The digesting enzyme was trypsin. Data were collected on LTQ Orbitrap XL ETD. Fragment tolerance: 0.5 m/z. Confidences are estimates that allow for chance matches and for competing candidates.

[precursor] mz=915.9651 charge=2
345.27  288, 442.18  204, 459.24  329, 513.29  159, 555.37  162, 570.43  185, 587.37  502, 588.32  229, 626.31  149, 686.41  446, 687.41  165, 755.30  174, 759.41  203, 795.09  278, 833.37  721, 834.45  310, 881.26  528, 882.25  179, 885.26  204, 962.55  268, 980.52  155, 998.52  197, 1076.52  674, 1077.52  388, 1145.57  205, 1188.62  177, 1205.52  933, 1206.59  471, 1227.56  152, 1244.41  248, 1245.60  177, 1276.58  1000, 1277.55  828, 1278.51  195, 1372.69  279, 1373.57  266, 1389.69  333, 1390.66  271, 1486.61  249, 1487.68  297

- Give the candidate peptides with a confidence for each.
  * LEAQLAENEFVQNPTK (99%)

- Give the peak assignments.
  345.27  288 y3+, 442.18  204 b4+, 459.24  329 y4+, 513.29  159 ?, 555.37  162 b5+, 570.43  185 ?, 587.37  502 y5+, 588.32  229 y5+ isotope, 626.31  149 b6+, 686.41  446 y6+, 687.41  165 y6+ isotope, 755.30  174 b7+, 759.41  203 y13++, 795.09  278 y14++, 833.37  721 y7+, 834.45  310 y7+ isotope, 881.26  528 ?, 882.25  179 ?, 885.26  204 ?, 962.55  268 y8+, 980.52  155 b9-H2O+, 998.52  197 b9+, 1076.52  674 y9+, 1077.52  388 y9+ isotope, 1145.57  205 b10+, 1188.62  177 y10-NH3+, 1205.52  933 y10+, 1206.59  471 y10+ isotope, 1227.56  152 b11-NH3+, 1244.41  248 ?, 1245.60  177 ?, 1276.58  1000 y11+, 1277.55  828 y11+ isotope, 1278.51  195 ?, 1372.69  279 b12+, 1373.57  266 b12+ isotope, 1389.69  333 y12+, 1390.66  271 y12+ isotope, 1486.61  249 b13+, 1487.68  297 ?

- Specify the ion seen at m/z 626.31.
  The ion b6+ gives the peak at m/z 626.31; it corresponds to the first 6 residues (LEAQLA), charge 1+.

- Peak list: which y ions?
  y3, y4, y5, y6, y7, y8, y9, y10, y11, y12, y13 and y14.

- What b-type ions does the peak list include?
  b4, b5, b6, b7, b9, b10, b12 and b13.

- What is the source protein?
  RNA helicase (TCDM_04784, V5BPT8), residues 700 to 715.